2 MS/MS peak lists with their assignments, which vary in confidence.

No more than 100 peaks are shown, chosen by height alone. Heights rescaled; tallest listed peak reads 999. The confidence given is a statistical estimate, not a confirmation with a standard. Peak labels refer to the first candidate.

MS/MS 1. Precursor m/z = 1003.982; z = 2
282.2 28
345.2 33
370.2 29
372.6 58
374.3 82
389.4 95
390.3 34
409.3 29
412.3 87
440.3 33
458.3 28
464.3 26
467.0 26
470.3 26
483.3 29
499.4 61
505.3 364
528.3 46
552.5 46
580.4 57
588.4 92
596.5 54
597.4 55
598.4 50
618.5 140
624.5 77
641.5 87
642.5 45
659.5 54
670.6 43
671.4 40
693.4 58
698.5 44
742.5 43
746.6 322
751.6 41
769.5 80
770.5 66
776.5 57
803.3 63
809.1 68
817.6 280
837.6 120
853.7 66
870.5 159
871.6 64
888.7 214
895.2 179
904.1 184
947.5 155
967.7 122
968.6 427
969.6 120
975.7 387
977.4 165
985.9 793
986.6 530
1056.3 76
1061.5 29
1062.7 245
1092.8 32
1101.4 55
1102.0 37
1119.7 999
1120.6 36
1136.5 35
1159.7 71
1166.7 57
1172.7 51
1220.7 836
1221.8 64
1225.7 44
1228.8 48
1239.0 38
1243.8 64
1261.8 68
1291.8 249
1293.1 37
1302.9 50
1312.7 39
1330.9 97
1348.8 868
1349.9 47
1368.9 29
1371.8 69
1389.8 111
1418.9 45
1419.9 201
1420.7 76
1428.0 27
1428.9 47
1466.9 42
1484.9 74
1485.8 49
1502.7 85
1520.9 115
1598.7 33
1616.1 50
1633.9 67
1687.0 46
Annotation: 1119.7 = y11 or b13 | 1348.8 = y14 | 1220.7 = y12 | 975.7 = y9 | 505.3 = y4 | 746.6 = y6 | 817.6 = y7 | 1291.8 = y13 | 1062.7 = y10 | 888.7 = y8 | 1419.9 = y15 | 904.1 = y19^2 | 895.2 = y19-H2O^2 | 870.5 = b10-H2O or y8-H2O | 947.5 = y20^2 | 618.5 = y5 | 837.6 = y18-H2O^2 | 1520.9 = y16 | 1389.8 = b16 | 588.4 = b6 | 641.5 = b7-H2O | 374.3 = y3 | 769.5 = b9-H2O | 1420.7 = y15 M+1 | 1484.9 = b17-H2O | 1371.8 = b16-H2O | 1261.8 = b15 | 1633.9 = b18 | 1221.8 = y12 M+1 | 659.5 = b7 | 1172.7 = b14-H2O | 1349.9 = y14 M+1 | 1687.0 = b19-H2O | 698.5 = b8-H2O | 470.3 = b5-NH3
Peptide matches: {"LSN[Deamidated]GNTAGATGSSAAQIMAQR": 0.85, "LSNGN[Deamidated]TAGATGSSAAQIMAQR": 0.15}
The fragments leave the site open.
Formula: C79H135N27O32S
Theoretical neutral mass: 2005.9487 Da
Matched intensity: 59%
Bonds covered: 15 of 20

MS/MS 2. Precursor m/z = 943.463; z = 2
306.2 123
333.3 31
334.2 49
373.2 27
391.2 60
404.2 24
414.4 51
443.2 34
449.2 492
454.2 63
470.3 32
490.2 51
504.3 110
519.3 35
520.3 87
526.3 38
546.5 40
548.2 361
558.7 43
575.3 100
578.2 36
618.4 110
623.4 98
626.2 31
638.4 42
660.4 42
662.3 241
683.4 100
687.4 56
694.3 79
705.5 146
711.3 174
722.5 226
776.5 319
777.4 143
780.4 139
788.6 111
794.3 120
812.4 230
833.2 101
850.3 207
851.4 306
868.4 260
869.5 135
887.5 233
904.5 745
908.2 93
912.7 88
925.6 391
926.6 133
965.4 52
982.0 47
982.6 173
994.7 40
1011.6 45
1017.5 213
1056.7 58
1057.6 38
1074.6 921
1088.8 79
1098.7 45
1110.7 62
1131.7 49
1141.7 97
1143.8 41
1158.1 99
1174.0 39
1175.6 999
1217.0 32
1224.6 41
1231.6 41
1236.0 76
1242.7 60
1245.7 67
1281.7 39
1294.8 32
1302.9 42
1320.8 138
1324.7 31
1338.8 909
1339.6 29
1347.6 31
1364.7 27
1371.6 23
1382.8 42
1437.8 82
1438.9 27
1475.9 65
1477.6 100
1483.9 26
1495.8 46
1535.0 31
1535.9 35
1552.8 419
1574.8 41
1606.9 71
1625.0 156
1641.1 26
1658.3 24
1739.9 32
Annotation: 1175.6 = y11 | 1074.6 = y10 | 1338.8 = y12 | 904.5 = y8 | 449.2 = b3 | 1552.8 = y14 | 548.2 = b4 | 776.5 = y7 | 851.4 = b7-H2O | 662.3 = y6 | 887.5 = y8-NH3 | 812.4 = b6 | 1017.5 = y9 | 711.3 = b5 | 982.6 = b8 | 777.4 = y7 M+1 | 869.5 = b7 | 306.2 = a2 | 504.3 = y4 | 683.4 = a5 | 520.3 = a4 | 1437.8 = y13 | 1606.9 = b14-H2O | 1110.7 = b9 | 391.2 = y3 | 334.2 = b2 | 1495.8 = b13 | 1382.8 = b12 | 1224.6 = b10 | 1281.7 = b11 | 1739.9 = b15 | 1339.6 = y12 M+1 | 1438.9 = y13 M+1 | 373.2 = y3-H2O | 1364.7 = b12-H2O
Peptide matches: {"[Carbamidomethyl]-LYDVYTGIQNGTLEDK": 0.75}

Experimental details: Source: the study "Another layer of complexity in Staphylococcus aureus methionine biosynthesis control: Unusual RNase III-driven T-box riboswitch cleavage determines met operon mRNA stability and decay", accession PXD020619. Organism of origin: Staphylococcus aureus subsp. aureus str. Newman. Protein digestion was performed with trypsin. Fragments were measured at unit resolution, so match them within 0.5 m/z.